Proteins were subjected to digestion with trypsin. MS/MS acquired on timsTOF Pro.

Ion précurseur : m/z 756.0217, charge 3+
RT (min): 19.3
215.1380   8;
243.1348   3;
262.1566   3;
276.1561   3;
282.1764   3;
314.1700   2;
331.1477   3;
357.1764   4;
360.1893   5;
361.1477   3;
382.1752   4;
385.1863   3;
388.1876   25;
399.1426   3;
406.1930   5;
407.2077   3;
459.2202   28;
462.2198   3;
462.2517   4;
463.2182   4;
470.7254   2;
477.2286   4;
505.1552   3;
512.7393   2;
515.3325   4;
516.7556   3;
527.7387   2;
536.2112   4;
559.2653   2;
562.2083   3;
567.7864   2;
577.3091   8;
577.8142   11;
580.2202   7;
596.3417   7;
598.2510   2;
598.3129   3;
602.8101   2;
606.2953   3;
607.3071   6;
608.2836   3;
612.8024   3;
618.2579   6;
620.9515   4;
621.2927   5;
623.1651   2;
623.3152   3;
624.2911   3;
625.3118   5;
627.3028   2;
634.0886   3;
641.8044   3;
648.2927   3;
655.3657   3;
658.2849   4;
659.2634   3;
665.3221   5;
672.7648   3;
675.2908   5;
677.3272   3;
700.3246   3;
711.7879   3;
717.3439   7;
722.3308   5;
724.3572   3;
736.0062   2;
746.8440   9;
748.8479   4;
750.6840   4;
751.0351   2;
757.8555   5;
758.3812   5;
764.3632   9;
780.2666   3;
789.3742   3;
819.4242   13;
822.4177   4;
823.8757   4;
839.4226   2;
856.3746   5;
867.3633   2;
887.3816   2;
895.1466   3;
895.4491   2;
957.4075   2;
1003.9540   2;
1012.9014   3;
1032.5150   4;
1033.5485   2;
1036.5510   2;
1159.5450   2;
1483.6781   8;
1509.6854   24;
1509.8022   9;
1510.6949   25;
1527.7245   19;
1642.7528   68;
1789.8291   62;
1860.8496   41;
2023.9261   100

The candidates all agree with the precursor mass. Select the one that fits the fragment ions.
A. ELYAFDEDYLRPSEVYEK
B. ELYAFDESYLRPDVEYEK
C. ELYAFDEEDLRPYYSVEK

(C)
Matched b and y ions: 11 for A, 11 for B and 14 for C.

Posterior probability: 99%
Marked peaks:
276.1561: y2
462.2517: y4
625.3118: y5
577.8142: y9^2
1527.7245: y12
764.3632: y12^2
1642.7528: y13
1789.8291: y14
1860.8496: y15
620.9515: y15^3
2023.9261: y16
243.1348: b2
406.1930: b3
477.2286: b4
624.2911: b5
607.3071: y5-H2O
608.2836: y5-NH3
1509.6854: y12-H2O
1510.6949: y12-NH3
1003.9540: y16-NH3^2
388.1876: b3-H2O
459.2202: b4-H2O
606.2953: b5-H2O
215.1380: a2
382.1752: int(YAF)